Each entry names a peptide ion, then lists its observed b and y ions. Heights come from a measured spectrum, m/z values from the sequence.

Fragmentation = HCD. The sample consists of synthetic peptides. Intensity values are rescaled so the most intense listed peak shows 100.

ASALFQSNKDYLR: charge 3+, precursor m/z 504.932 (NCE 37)
	159.076 66 b2
	175.119 53 y1
	230.114 12 b3
	288.203 13 y2
	343.198 2 b4
	347.698 3 y5²⁺
	404.719 4 y6²⁺
	448.235 16 y7²⁺
	451.266 84 y3
	512.265 20 y8²⁺
	566.293 44 y4
	585.799 67 y9²⁺
	618.325 1 b6
	642.341 21 y10²⁺
	669.838 1 b12²⁺
	677.859 10 y11²⁺
	694.388 20 y5
	721.375 7 y12²⁺
	808.431 25 y6
	895.463 100 y7
	1023.522 40 y8
	1170.590 24 y9
	1283.674 2 y10

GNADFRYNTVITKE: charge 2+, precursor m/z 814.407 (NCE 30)
	172.072 17 b2
	243.109 6 b3
	276.155 4 y2
	358.136 8 b4
	377.203 73 y3
	469.709 4 b8²⁺
	626.309 19 b11²⁺
	635.843 25 y10²⁺
	661.305 10 b6
	728.875 4 y12²⁺
	740.881 17 b13²⁺
	824.369 8 b7
	938.411 27 b8
	1039.459 4 b9
	1138.528 8 b10
	1251.612 100 b11
	1270.679 4 y10
	1385.706 4 y11

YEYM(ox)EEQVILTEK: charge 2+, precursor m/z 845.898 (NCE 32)
	147.113 22 y1
	276.155 25 y2
	293.113 100 b2
	377.203 74 y3
	456.177 26 b3
	490.287 76 y4
	603.212 7 b4
	603.371 49 y5
	618.313 6 y10²⁺
	699.845 8 y11²⁺
	702.440 22 y6
	732.255 2 b5
	830.498 23 y7
	861.297 3 b6
	959.541 28 y8
	989.356 5 b7
	1088.583 50 y9
	1201.508 1 b9
	1235.619 14 y10
	1398.682 12 y11
	1527.725 2 y12

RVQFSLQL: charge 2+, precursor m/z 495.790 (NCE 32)
	132.102 27 y1
	256.177 5 b2
	260.160 11 y2
	309.672 13 b5²⁺
	366.214 2 b6²⁺
	384.235 28 b3
	531.304 30 b4
	618.336 100 b5
	731.420 92 b6
	859.478 42 b7

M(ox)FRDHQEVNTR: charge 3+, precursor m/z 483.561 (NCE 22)
	352.153 40 b5²⁺
	373.693 50 y6²⁺
	390.210 20 y3
	416.182 100 b6²⁺
	442.223 40 y7²⁺
	480.703 90 b7²⁺
	489.278 60 y4
	530.237 20 b8²⁺
	566.239 20 b4
	618.321 90 y5
	703.298 80 b5
	746.379 30 y6

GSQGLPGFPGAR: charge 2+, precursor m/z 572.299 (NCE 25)
	273.119 2 b3
	330.141 6 b4
	351.190 2 y7²⁺
	400.230 5 y4
	443.225 17 b5
	500.272 2 y10²⁺
	604.320 2 y6
	701.373 100 y7
	744.367 2 b8
	814.457 2 y8
	871.478 8 y9

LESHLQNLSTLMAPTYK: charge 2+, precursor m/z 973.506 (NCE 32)
	147.113 9 y1
	310.176 21 y2
	411.224 7 y3
	467.225 31 b4
	508.277 100 y4
	562.291 6 b10²⁺
	579.314 35 y5
	580.309 41 b5
	618.833 2 b11²⁺
	708.367 20 b6
	710.354 15 y6
	808.927 17 y14²⁺
	822.410 11 b7
	823.438 14 y7
	852.443 19 y15²⁺
	916.964 3 y16²⁺
	924.486 9 y8
	935.495 19 b8
	1011.518 22 y9
	1022.527 7 b9
	1123.574 3 b10
	1124.602 12 y10
	1236.658 8 b11
	1238.645 16 y11
	1366.703 19 y12
	1367.699 27 b12
	1438.736 14 b13
	1479.788 7 y13